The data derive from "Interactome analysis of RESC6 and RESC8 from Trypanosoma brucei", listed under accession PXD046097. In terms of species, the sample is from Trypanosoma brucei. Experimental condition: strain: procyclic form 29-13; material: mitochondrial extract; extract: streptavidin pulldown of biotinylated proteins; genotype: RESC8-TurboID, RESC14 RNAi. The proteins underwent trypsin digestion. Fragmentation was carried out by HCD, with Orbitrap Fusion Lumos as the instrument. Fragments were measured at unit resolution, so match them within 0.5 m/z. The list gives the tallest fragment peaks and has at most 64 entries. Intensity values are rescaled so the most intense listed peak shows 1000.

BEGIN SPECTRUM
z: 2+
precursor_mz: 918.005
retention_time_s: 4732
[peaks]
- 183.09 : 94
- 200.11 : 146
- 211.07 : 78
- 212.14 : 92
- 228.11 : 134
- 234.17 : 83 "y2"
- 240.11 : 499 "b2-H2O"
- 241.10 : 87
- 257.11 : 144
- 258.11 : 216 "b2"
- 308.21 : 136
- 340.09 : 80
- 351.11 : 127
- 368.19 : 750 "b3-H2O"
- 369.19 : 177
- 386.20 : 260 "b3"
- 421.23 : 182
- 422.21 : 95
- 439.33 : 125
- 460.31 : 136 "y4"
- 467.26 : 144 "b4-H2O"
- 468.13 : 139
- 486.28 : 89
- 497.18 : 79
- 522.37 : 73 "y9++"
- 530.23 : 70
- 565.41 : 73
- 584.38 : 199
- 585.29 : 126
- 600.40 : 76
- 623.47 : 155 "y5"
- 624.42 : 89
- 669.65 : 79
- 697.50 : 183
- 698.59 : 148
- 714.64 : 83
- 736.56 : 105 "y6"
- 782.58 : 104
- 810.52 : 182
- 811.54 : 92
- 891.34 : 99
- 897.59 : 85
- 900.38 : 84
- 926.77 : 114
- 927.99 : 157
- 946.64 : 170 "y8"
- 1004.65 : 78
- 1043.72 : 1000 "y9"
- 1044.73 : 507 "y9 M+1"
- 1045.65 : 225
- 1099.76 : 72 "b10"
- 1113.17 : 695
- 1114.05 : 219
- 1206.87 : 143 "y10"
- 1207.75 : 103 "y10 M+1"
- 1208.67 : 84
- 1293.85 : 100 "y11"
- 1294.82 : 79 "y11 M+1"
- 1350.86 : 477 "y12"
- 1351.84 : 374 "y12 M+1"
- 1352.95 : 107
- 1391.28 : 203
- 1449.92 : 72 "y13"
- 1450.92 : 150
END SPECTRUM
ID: EQQVGSYPPLLYLLSK
Probability: 0.99
Modified residues: none
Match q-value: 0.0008
Order taken from the database: E1-Q2, P9-L10, S15-K16